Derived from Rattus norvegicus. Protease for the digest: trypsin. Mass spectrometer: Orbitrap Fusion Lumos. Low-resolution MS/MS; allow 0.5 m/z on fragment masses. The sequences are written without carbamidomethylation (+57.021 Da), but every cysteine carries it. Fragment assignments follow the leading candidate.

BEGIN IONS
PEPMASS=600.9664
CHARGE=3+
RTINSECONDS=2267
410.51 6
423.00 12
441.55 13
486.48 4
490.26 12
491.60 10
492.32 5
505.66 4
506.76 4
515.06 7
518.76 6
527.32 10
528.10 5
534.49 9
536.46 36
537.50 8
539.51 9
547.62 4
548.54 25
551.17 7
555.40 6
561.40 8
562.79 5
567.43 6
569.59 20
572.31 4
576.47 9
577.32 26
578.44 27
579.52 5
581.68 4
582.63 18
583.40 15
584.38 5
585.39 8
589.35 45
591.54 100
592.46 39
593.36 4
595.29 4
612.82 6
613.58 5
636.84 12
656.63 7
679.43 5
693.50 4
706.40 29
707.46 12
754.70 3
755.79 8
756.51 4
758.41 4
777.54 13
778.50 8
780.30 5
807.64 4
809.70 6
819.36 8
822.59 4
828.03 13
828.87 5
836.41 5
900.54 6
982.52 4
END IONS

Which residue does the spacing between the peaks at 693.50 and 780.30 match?
Here the gap is 86.80, a match for serine (S) with its residue mass of 87.03.

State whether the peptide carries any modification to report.
No reportable modification.

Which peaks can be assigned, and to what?
490.26: y4+; 577.32: y5+ +S; 706.40: y6+ +E; 819.36: y7+ +L; 693.50: b6+; 780.30: b7+ +S; 982.52: b9+ +SD; 491.60: b9++; 548.54: b10++ +L; 612.82: b11++ +E; 777.54: y14-H2O++; 539.51: b10-H2O++; 828.03: b15++ or y15-H2O++; 707.46: y6+ iso1

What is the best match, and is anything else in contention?
KTSQFTSSDLESTLEK
Est. probability: 99%

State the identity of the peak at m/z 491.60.
Assignment for m/z 491.60: b9++, i.e. the first 9 residues (KTSQFTSSD), charge 2+.

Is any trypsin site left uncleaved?
Uncut after K1; total 1.

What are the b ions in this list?
b6, b7, b9, b10 and b11.

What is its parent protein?
Leucine-rich PPR motif-containing protein, mitochondrial (Lrpprc, Q5SGE0), residues 654 to 669.